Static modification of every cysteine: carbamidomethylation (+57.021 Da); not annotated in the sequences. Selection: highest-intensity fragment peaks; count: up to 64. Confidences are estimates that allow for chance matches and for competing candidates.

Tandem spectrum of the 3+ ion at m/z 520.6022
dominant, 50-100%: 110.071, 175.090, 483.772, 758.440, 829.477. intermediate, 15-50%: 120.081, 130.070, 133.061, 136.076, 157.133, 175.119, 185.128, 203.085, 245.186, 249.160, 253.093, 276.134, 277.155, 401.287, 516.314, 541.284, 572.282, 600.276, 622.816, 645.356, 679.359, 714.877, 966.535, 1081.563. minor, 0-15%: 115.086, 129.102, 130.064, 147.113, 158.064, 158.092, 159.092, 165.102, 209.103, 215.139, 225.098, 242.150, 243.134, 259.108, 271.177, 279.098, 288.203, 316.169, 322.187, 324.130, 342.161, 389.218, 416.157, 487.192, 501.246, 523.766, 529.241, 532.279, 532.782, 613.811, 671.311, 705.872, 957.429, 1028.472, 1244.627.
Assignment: MALYDHALEDILR 99%
Monoisotopic mass: 1558.7814 Da
Explained intensity: 77%
Cleavages seen: 12 of 12
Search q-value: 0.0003
Peak identities: 110.071 (Imm-H); 136.076 (Imm-Y); 157.133 (internal AL-28); 158.092 (y1-17); 175.090 (a2); 175.119 (y1); 185.128 (internal AL); 203.085 (b2); 209.103 (internal HA); 215.139 (internal LE-28); 225.098 (internal DH-28); 243.134 (internal LE); 249.160 (internal LY-28); 253.093 (internal DH); 271.177 (y2-17); 277.155 (internal LY); 279.098 (internal YD); 288.203 (y2); 316.169 (b3); 322.187 (internal HAL); 324.130 (internal DHA); 401.287 (y3); 416.157 (internal YDH); 483.772 (y8(2+)); 487.192 (internal YDHA); 516.314 (y4); 529.241 (internal LYDH); 532.279 (y9-18(2+)); 532.782 (y9-18(2+) M+1); 541.284 (y9(2+)); 613.811 (y10-18(2+)); 622.816 (y10(2+)); 645.356 (y5); 679.359 (y11(2+)); 705.872 (y12-18(2+)); 714.877 (y12(2+)); 758.440 (y6); 829.477 (y7); 966.535 (y8); 1081.563 (y9); 1244.627 (y10)

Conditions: The enzyme used for digestion was trypsin. The mass spectrometer used was Orbitrap Exploris 480, with HCD as the fragmentation method.